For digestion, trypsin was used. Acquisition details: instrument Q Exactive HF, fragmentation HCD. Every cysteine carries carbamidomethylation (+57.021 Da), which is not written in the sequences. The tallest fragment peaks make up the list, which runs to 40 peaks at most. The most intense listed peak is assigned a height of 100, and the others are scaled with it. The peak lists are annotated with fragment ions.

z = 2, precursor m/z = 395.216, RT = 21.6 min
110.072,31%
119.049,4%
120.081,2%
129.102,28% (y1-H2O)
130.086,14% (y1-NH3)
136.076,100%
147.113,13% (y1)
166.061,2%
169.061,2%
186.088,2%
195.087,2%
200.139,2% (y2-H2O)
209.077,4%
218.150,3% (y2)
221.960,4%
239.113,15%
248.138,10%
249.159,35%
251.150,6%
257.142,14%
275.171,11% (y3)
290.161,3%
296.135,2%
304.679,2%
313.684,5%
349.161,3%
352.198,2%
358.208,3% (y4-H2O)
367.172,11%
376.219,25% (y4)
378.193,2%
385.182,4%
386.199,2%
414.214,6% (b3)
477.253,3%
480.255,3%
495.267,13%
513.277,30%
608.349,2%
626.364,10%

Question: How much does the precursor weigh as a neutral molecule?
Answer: 788.417 Da, from (m/z − 1.00728) × 2.

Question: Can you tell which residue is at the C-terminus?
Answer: K, that is, lysine.

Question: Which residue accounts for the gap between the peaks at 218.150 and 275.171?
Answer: The spacing of 57.021 matches glycine (G), whose residue mass is 57.021.

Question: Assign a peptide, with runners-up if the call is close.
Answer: QERTGAK
Match confidence: near certain

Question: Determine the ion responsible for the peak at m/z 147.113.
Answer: The ion y1 gives the peak at m/z 147.113; it corresponds to the last residue (K), charge 1+.

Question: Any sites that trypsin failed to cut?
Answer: 1, on the C-terminal side of R3.